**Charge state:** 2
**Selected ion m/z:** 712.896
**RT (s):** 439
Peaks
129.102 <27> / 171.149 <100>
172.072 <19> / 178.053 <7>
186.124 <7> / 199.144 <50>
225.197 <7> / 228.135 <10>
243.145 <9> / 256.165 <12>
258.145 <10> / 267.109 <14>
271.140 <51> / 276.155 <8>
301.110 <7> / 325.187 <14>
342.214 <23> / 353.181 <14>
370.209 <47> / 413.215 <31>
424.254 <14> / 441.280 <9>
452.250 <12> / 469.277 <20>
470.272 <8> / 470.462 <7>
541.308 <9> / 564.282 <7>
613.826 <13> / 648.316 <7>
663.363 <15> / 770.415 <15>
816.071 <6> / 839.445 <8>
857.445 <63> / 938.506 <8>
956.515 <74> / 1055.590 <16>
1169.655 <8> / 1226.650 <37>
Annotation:
mz,ion
129.102,y1-H2O+
171.149,a2+
172.072,int. GN
199.144,b2+
256.165,b3+
258.145,y2-H2O+
267.109,int. HE
271.140,int. VGN
276.155,y2+
342.214,a4+
353.181,b4-NH3+
370.209,b4+
413.215,y3+
441.280,a5+
452.250,b5-NH3+
469.277,b5+
541.308,y4+
613.826,y11++
663.363,y12++
770.415,y6+
839.445,y7-H2O+
857.445,y7+
938.506,y8-H2O+
956.515,y8+
1055.590,y9+
1226.650,y11+
Best hit: VVGNVVSTQKHEK
Confidence: confident, 99%
Modified residues: none | Share of listed intensity explained: 86% | Backbone bonds with an ion: 10 of 12 | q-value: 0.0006 | Neutral mass: 1423.777 Da

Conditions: Sample details: organism: Clostridium kluyveri-dominated enrichment culture; material: cell pellet; medium: mineral medium. The protease here was trypsin. Note that the data were acquired on Q Exactive with HCD fragmentation.